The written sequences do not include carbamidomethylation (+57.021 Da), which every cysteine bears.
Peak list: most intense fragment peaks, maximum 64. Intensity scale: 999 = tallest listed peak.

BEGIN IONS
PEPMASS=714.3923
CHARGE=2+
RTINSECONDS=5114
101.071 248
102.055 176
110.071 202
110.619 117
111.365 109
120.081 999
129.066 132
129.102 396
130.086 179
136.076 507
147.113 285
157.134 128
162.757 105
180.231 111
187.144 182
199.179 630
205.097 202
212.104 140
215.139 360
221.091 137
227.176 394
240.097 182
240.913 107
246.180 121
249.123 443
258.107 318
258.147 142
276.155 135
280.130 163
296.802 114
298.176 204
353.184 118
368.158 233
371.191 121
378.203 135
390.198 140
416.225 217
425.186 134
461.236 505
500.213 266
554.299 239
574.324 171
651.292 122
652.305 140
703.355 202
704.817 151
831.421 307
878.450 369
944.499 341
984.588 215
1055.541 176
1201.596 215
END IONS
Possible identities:
1) LLEQLQEIGQEK - 99%
Mods: none | Calculated monoisotopic mass: 1426.7668 Da | Intensity explained: 37%
Identified fragments: 101.071 is Q immonium, 102.055 is E immonium, 129.102 is y1-H2O+, 130.086 is y1-NH3+, 147.113 is y1+, 199.179 is a2+, 227.176 is b2+, 258.147 is y2-H2O+, 276.155 is y2+, 353.184 is internal-LEQ-H2O, 371.191 is internal-LEQ, 461.236 is y4+, 574.324 is y5+, 831.421 is y7+, 944.499 is y8+, 1055.541 is y9-NH3+, 1201.596 is y10+

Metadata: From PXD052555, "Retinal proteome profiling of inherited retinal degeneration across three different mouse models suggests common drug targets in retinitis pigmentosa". Sample organism: Mus musculus. Conditions of this sample: material: retina; genotype: wild type; health: healthy; time: postnatal day 38; setting: dark rearing to postnatal day 28, then cyclic light rearing for 9 days; sex: male. The protease used was trypsin. Measured on Q Exactive (HCD).